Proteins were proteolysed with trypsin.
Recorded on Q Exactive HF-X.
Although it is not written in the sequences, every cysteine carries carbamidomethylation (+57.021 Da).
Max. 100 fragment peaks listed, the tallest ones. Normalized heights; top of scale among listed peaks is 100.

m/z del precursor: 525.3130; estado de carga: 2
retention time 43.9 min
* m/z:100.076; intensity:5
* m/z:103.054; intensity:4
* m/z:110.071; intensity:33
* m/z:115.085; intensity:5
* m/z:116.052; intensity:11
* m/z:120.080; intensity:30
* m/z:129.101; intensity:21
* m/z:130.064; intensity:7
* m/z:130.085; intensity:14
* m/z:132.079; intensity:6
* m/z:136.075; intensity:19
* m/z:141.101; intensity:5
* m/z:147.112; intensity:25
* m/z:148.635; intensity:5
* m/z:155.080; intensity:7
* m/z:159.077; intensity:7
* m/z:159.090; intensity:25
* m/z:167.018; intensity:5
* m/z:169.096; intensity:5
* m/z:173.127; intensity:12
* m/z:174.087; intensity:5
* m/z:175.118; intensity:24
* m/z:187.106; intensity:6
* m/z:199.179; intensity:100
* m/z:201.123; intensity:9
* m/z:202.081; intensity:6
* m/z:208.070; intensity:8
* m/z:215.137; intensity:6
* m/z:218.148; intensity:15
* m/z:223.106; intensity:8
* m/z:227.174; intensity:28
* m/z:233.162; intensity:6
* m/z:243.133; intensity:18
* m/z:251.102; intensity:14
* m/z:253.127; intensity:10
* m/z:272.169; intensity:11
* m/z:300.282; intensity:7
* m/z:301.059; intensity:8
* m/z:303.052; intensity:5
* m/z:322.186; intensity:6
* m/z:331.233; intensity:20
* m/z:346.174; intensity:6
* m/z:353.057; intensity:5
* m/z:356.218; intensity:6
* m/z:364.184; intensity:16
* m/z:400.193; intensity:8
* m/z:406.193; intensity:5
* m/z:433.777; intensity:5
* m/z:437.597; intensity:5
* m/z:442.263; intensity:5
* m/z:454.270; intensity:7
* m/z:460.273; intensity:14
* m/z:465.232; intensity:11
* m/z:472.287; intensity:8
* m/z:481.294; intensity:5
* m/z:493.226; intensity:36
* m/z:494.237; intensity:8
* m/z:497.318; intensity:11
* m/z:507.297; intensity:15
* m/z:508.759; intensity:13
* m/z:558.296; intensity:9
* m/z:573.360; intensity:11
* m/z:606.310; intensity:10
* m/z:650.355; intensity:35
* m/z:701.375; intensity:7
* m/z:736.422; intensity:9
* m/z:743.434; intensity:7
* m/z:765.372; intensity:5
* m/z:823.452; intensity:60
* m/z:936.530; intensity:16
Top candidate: ILSYIEIAK (low) or ILSYLEIAK (low)
I/L variants: identical fragment masses.
Precursor neutral mass: 1048.611 Da
Peak identities for the first candidate:
- y1-H2O, 129.101
- y1-NH3, 130.085
- Y immonium, 136.075
- y1, 147.112
- a2, 199.179
- y2-NH3, 201.123
- y2, 218.148
- b2, 227.174
- y3, 331.233
- internal LSY-H2O, 346.174
- internal IEI, 356.218
- internal LSY, 364.184
- internal YIE, 406.193
- y4-H2O, 442.263
- y4, 460.273
- internal SYIE, 493.226
- y5, 573.360
- b6-H2O, 701.375
- y6, 736.422
- y7, 823.452
- y8, 936.530